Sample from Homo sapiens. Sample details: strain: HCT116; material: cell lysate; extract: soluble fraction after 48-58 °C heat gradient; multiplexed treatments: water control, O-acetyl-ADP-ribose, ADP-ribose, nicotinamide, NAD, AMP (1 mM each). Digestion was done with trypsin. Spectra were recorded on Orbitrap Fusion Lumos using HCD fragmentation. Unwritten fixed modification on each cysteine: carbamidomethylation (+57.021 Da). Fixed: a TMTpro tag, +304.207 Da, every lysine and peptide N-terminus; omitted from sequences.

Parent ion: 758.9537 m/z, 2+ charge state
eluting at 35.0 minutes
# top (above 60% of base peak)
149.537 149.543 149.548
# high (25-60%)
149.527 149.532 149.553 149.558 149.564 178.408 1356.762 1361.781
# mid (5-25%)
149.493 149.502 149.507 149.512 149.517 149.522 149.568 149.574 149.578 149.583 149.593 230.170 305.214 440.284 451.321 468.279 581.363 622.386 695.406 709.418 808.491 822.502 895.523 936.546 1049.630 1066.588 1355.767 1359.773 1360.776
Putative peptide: YLNLSGNK
Chance of being right: 99%
Alternative assignments: nothing close
Chemical formula: C56[13C]14H115N13[15N]4O19 | Source protein: Acidic leucine-rich nuclear phosphoprotein 32 family member E (ANP32E, Q9BTT0) | Residues: 92-99 | Species: Homo sapiens | Cleavage: one end was not made by the enzyme | Residues whose order the peaks leave open: G6-N7
Peak labels:
451.321: y1
622.386: y3
709.418: y4
822.502: y5
936.546: y6
1049.630: y7
468.279: b1
581.363: b2
695.406: b3
808.491: b4
895.523: b5
1066.588: b7
440.284: a1
305.214: tag ion